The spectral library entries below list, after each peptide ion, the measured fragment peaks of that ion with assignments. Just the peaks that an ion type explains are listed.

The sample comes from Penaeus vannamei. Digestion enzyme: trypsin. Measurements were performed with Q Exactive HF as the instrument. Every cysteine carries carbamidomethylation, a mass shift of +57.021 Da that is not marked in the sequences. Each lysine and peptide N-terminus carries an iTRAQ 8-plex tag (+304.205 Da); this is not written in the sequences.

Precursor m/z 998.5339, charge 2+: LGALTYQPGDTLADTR
136.075 5 imm(Y)
175.119 17 y1
276.166 100 y2
390.298 8 a1
418.294 41 b1
475.316 18 b2
518.358 7 a3
546.353 23 b3
659.439 15 b4
676.362 26 y6
742.474 5 b5-H2O
760.483 6 b5
923.559 4 b6
945.464 22 y9
1051.606 12 b7
1056.488 4 y10-NH3
1073.518 4 y10
1236.584 5 y11
1337.627 8 y12
1450.717 4 y13
1578.781 14 y15
ID confidence: firm

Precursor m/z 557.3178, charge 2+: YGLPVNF
136.076 26 imm(Y)
166.087 32 y1
263.102 29 y2-NH3
280.130 24 y2
311.170 22 internal PVN
440.276 11 a1
468.273 27 b1
525.295 76 b2
610.385 36 a3
638.379 100 b3
834.499 11 b5
ID confidence: good

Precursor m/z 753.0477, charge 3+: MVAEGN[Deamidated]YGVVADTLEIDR
136.076 85 imm(Y)
175.119 100 y1
436.252 37 b1
532.270 20 y4
535.321 48 b2
606.361 44 b3
735.398 35 b4
746.406 40 y6
792.423 19 b5
861.436 40 y7
907.452 43 b6
932.468 66 y8
1031.538 69 y9
1127.526 54 b8
1187.637 20 y11
ID confidence: firm

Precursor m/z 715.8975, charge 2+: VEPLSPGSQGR
112.088 12 imm(R-NH3)
158.093 9 y1-NH3
175.119 100 y1
376.293 8 a1
404.279 54 b1
505.326 8 a2
533.322 37 b2
601.308 17 y6
688.335 9 y7
706.900 9 precursor-H2O²⁺
898.476 62 y9
1009.519 8 y10-H2O
1027.517 35 y10
ID confidence: firm

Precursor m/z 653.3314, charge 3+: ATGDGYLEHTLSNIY
102.055 16 imm(E)
110.071 47 imm(H)
136.076 100 imm(Y)
182.081 78 y1
305.209 27 cleaved tag
315.167 12 internal LSN
376.244 28 b1
624.808 36 b9²⁺
649.340 19 b4
666.328 40 b10-H2O²⁺
675.331 38 b10²⁺
706.360 15 b5
722.866 14 b11-H2O²⁺
731.873 10 b11²⁺
766.383 28 b12-H2O²⁺
775.394 8 b12²⁺
823.407 18 b13-H2O²⁺
832.411 20 b13²⁺
869.426 17 b6
982.515 11 b7
1111.554 30 b8
ID confidence: firm